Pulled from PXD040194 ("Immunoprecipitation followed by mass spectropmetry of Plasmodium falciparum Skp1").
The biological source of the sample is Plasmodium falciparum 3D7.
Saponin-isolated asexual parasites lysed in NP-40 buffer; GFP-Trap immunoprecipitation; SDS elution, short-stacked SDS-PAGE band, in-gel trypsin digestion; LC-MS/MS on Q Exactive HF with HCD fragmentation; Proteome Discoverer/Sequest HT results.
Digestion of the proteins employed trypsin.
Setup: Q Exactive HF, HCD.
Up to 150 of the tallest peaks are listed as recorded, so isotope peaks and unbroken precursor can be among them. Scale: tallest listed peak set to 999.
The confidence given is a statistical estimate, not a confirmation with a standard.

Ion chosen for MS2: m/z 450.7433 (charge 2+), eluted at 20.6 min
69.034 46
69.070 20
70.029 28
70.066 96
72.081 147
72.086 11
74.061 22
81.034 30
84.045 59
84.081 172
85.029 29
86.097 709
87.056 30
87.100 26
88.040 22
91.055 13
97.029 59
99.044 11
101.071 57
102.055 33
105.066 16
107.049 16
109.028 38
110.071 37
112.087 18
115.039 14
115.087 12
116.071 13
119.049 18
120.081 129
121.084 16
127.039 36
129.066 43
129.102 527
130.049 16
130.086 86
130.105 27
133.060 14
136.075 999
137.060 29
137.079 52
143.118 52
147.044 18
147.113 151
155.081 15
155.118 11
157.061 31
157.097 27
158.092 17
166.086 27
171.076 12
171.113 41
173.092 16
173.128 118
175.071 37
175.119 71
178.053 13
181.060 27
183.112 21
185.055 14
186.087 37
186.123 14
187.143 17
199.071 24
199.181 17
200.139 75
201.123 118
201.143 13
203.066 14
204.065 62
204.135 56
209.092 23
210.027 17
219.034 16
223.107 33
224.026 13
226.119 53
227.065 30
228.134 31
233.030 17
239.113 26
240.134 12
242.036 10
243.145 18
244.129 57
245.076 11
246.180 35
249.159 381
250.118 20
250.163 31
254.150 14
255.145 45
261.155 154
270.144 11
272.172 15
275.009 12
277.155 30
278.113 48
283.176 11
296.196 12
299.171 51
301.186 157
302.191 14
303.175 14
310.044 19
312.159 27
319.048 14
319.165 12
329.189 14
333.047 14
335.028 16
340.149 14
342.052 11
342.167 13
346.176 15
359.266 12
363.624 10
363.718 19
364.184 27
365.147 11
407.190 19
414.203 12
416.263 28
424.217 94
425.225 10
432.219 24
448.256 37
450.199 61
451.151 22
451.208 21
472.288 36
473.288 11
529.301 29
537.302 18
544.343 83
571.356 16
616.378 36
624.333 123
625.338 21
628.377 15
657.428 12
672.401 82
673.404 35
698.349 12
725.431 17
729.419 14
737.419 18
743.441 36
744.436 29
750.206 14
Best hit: YISLYNK [confident]
Theoretical neutral mass: 899.4753 Da | Explained intensity: 54% | Observed mass: 899.472 Da | Residues whose order the peaks leave open: none
Annotated peaks:
ion	m/z
imm. K-NH3	84.081
imm. L/I	86.097
imm. N	87.056
imm. L/I M+1	87.100
y1-H2O	129.102
y1-NH3	130.086
y1-H2O M+1	130.105
imm. Y	136.075
imm. Y M+1	137.079
y1	147.113
int(IS-CO)	173.128
int(IS-H2O)	183.112
int(IS)	201.123
y2-H2O	243.145
y2-NH3	244.129
a2	249.159
int(YN-CO)	250.118
a2 M+1	250.163
y2	261.155
b2	277.155
int(YN)	278.113
b3-H2O	346.176
b3	364.184
y3-NH3	407.190
y3	424.217
y4	537.302
y5	624.333
y5 M+1	625.338
y6	737.419